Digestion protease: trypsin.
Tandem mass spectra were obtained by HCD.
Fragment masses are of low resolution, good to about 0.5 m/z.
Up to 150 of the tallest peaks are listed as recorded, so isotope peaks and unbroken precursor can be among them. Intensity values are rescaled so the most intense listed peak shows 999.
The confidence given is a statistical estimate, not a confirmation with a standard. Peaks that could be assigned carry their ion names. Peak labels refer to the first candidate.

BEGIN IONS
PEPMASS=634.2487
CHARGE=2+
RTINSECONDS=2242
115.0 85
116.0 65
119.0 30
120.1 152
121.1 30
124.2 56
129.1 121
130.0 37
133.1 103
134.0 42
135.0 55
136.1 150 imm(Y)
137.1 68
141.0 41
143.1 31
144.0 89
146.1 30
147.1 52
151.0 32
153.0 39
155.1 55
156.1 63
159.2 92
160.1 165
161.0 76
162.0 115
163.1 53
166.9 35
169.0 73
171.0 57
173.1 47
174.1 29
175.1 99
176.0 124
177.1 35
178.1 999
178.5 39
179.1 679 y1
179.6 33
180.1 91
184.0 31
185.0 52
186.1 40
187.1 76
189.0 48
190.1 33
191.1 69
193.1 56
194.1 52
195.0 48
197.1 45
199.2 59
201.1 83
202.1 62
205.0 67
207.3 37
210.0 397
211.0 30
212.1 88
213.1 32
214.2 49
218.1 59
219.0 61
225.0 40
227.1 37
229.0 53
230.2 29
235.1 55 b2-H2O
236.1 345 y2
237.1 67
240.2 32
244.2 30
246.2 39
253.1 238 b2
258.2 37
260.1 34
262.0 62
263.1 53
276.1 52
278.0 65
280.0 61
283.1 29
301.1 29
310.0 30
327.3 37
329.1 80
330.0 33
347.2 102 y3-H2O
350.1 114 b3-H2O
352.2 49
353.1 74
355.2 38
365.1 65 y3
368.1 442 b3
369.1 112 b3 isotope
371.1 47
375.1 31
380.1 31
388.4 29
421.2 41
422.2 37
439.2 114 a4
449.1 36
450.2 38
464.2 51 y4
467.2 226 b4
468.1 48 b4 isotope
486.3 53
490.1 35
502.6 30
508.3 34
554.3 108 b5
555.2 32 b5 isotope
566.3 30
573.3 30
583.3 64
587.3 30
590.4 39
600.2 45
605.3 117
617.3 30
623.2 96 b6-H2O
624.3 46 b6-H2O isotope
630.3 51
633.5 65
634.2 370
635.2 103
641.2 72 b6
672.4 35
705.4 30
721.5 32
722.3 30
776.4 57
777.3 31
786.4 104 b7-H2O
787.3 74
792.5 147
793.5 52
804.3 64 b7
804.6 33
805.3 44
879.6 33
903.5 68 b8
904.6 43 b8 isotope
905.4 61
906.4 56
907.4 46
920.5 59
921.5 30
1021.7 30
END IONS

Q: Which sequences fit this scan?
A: DHDVSSYVEGC[+57.0215]
Posterior probability: 99%
Alternatives: none found

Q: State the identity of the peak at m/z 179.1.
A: At m/z 179.1 the ion is y1, which denotes the last residue (C), charge 1+.